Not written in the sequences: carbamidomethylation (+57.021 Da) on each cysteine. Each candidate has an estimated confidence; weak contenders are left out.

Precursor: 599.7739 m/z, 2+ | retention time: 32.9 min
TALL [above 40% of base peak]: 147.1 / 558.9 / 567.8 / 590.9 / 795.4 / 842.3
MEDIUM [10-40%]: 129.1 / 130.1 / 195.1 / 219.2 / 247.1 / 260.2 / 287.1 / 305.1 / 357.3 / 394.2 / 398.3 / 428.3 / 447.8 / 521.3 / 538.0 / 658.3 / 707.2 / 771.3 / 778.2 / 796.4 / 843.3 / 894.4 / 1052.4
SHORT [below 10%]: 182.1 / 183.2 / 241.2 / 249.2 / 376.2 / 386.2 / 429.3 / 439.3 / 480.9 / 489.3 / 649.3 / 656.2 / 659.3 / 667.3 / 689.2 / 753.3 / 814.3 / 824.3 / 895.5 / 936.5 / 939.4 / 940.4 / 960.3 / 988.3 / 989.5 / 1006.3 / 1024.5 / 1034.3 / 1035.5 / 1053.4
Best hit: [+42.0106]-DM[+15.9949]VHDDAPLK (0.65)
Precursor neutral mass: 1197.533 Da
Matched peaks:
m/z 590.9: p-H2O++
m/z 842.3: b(7)
m/z 795.4: y(7)
m/z 147.1: y(1)
m/z 129.1: y(1)-H2O
m/z 428.3: y(4)
m/z 658.3: y(6)
m/z 357.3: y(3)
m/z 398.3: y(7)++
m/z 521.3: y(9)++
m/z 771.3: b(6)
m/z 305.1: b(2)
m/z 894.4: y(8)
m/z 1052.4: b(9)
m/z 796.4: y(7) isotope
m/z 843.3: b(7) isotope
m/z 287.1: b(2)-H2O
m/z 447.8: y(8)++
m/z 260.2: y(2)
m/z 376.2: a(3)
m/z 1024.5: y(9)-NH3
m/z 895.5: y(8) isotope
m/z 1053.4: b(9) isotope
m/z 656.2: b(5)
m/z 753.3: b(6)-H2O
m/z 824.3: b(7)-H2O
m/z 659.3: y(6) isotope
m/z 814.3: a(7)
m/z 429.3: y(4) isotope
m/z 386.2: b(3)-H2O
m/z 939.4: b(8)
m/z 1034.3: b(9)-H2O
m/z 1035.5: b(9)-H2O isotope

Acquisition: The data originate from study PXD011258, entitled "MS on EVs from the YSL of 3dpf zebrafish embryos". The specimen is from Danio rerio. Recorded for this sample: material: extracellular vesicles. The protein sample was treated with trypsin for digestion. Instrument and fragmentation method: LTQ Orbitrap, HCD. The fragment scans are low resolution (about ±0.5 m/z).